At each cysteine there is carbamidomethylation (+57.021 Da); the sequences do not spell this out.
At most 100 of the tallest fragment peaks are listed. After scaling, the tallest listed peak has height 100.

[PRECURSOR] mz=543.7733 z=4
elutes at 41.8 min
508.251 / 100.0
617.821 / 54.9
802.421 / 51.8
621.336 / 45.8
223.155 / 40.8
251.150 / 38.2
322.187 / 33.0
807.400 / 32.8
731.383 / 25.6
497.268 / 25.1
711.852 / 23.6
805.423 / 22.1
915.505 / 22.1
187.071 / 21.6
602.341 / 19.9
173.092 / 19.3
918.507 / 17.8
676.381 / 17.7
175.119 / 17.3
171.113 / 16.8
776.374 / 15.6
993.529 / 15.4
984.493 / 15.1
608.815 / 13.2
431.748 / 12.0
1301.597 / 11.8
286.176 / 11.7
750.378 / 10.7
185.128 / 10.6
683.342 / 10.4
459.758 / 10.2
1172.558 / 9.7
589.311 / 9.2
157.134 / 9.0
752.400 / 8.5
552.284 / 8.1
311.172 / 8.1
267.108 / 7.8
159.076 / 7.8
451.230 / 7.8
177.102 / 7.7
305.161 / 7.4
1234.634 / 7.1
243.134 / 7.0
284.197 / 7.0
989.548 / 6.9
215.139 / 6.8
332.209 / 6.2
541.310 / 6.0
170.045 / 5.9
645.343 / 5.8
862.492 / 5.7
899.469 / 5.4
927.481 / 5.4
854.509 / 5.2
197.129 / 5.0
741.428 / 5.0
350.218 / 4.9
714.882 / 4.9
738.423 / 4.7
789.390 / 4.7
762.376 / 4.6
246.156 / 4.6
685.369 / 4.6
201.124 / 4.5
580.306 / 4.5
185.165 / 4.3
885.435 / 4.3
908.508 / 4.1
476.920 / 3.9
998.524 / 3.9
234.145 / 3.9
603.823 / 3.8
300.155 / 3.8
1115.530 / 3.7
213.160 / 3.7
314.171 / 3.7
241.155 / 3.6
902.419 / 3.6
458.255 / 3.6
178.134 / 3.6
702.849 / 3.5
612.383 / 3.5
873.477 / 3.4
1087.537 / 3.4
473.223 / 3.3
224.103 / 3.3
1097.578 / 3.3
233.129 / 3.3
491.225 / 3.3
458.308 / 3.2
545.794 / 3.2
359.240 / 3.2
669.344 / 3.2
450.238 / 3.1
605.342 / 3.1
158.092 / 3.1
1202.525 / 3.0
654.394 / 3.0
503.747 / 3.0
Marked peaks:
157.134  int AL-CO
158.092  y1-NH3
159.076  int GE-CO
171.113  int VA
175.119  y1
185.128  int AL
185.165  int IV-CO
187.071  int GE
213.160  int IV
215.139  int EI-CO
223.155  a2
243.134  int EI
251.150  b2
284.197  int IVA
300.155  int GEI
305.161  y2-NH3
311.172  y5²⁺
322.187  y2
332.209  b3-H2O
350.218  b3
431.748  b8²⁺
451.230  y3
491.225  y4-NH3
497.268  b9²⁺
508.251  y4
545.794  b10²⁺
580.306  b11-H2O²⁺
589.311  b11²⁺
608.815  b12-H2O²⁺
617.821  b12²⁺
621.336  y5
683.342  b13²⁺
702.849  b14-H2O²⁺
711.852  b14²⁺
750.378  y6
776.374  b15²⁺
789.390  y7-H2O
807.400  y7
862.492  b8
993.529  b9
1234.634  b12
Likeliest peptide: HIVALRGDMPSGMGEIGEFR
Conf.: confident
Molecular formula: C93H150N28O28S2; Monoisotopic mass: 2171.0616 Da; Precursor error: +1.2 ppm; Source protein: Methylenetetrahydrofolate reductase (metF, Q0KF23); Residues: 93-112; Taxon: Cupriavidus necator; Precursor neutral mass: 2171.064 Da

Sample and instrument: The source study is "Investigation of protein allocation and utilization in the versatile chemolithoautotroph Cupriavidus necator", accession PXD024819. The origin of the sample is Cupriavidus necator H16. Conditions of this sample: strain: H16 (DSM 428); genome: GCA_000009285.2; material: whole cells; setting: chemostat steady state; medium: minimal medium, ammonium limitation (fructose carbon source); dilution rate: 0.20 per hour. Digestion protease: trypsin. For these measurements the instrument was Q Exactive HF and fragmentation was done by HCD.